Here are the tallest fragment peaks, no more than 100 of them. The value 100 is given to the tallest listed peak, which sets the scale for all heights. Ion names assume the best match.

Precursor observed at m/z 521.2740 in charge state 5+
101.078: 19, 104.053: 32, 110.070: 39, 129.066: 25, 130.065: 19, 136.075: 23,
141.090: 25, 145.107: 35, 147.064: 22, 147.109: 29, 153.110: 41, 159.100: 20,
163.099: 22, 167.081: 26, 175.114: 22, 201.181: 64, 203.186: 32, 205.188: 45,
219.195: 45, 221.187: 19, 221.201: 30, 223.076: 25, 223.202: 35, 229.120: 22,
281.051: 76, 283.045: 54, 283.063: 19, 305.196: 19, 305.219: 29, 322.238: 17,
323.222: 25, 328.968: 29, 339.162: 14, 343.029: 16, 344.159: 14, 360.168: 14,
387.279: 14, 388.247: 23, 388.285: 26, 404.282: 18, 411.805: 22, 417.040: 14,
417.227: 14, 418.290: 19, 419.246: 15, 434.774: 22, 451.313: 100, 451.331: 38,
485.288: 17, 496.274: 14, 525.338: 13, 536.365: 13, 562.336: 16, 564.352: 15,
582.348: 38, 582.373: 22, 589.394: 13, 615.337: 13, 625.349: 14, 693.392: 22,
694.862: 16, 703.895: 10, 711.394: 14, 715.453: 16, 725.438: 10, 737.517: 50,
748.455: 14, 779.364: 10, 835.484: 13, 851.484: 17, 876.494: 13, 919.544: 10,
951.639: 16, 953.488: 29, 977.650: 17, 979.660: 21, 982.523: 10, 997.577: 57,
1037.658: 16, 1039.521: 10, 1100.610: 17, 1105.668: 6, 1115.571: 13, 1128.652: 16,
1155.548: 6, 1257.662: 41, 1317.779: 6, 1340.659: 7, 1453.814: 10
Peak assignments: 451.313 is y1 | 582.348 is y2 | 711.394 is y3 | 737.517 is b1 | 434.774 is b2(2+) | 997.577 is b3 | 1128.652 is b4 | 1257.662 is b5 | 694.862 is b6(2+) | 693.392 is y3-H2O | 104.053 is imm(M)
Peptide call: [iTRAQ8plex]-K[iTRAQ8plex]MEMEMEQVFEMK[iTRAQ8plex], 99%
PTMs: an iTRAQ 8-plex tag on the N-terminus, an iTRAQ 8-plex tag on K1 and an iTRAQ 8-plex tag on K13
Precursor error: -4.1 ppm
Share of listed intensity explained: 20%
Source protein: Septin (SEPTIN7, A0ABI7WMC4)
Taxon: Felis catus
Precursor neutral mass: 2601.334 Da
Order taken from the database: E7-F10

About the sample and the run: Species sampled: Felis catus. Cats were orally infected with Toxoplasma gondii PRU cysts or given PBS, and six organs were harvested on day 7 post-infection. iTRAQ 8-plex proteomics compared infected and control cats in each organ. Sample conditions: time: 7 days post-infection. Digestion: trypsin. MS/MS acquired on TripleTOF 5600.